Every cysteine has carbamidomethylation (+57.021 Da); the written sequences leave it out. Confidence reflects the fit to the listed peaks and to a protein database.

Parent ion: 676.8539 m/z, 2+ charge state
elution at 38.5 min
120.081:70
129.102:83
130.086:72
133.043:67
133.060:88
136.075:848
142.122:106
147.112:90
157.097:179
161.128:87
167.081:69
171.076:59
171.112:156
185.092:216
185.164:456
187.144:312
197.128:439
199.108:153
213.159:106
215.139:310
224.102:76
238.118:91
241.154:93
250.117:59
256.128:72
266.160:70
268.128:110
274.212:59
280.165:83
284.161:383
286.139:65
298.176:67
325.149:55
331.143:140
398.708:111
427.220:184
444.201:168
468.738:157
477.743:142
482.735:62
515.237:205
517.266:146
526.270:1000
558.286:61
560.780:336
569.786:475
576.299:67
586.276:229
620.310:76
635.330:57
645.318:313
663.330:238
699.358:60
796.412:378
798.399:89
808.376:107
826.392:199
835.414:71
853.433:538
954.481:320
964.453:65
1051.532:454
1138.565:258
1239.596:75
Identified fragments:
147.112 y1 +K
444.201 y3 +CH
515.237 y4 +A
586.276 y5 +A
699.358 y6 +L
796.412 y7 +P
398.708 y7^2
853.433 y8 +G
427.220 y8^2
954.481 y9 +T
477.743 y9^2
1051.532 y10 +P
526.270 y10^2
1138.565 y11 +S
569.786 y11^2
620.310 y12^2 +T
215.139 b2 +IT
129.102 y1-18
130.086 y1-17
266.160 y2-18
468.738 y9-18^2
517.266 y10-18^2
560.780 y11-18^2
197.128 b2-18
284.161 b3-18
187.144 a2
157.097 int. SP-28
167.081 int. SP-18
171.112 int. PT-28
185.092 int. SP
199.108 int. PT
238.118 int. PTG-18
256.128 int. PTG
268.128 int. TSP-18
286.139 int. TSP
133.043 C(cam) immonium
Peptide: ITSPTGPLAACHK
Assignment confidence: 0.50
Other contenders: LTSPTGPLAACHK [0.50]
The I/L forms fit the peaks equally well.
Measured neutral mass: 1351.693 Da

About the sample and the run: Biological source: Mus musculus. Recorded for this sample: material: prostate tissue small extracellular vesicles; extract: ultracentrifugation with iodixanol density cushion. Proteins were digested with trypsin. The fragmentation method was HCD, and the measurements were made on Q Exactive HF.